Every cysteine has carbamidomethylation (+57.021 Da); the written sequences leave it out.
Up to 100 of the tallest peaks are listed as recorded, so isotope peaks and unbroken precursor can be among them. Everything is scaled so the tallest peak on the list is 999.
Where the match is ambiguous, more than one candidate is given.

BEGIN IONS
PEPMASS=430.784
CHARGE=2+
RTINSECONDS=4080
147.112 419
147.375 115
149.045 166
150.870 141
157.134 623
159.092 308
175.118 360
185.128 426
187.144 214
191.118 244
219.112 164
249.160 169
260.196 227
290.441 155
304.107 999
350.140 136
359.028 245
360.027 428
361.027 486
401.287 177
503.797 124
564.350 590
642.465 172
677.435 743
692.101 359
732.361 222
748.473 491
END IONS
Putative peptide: FAVALVLK, probability 90%
Modified residues: none
Elemental formula: C43H73N9O9
Calculated monoisotopic mass: 859.5531 Da
Share of listed intensity explained: 14%
Cleavages seen: 3 of 7
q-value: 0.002
Protein match: COMM domain-containing protein 5 (COMMD5, Q5E9K1)
Residues: 202-209
Organism: Bos taurus
Observed mass: 859.553 Da
Stretches of unproven order: F1-A2, V3-V6
Assignments: y1 at 147.112 | a2 at 191.118 | b2 at 219.112 | y2 at 260.196 | y6 at 642.465

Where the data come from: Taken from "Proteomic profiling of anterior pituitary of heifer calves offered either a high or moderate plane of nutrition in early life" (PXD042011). organism=Bos taurus. The sample: material: anterior pituitary; time: 21 weeks of age. Digested with trypsin. Acquisition: HCD on Q Exactive HF.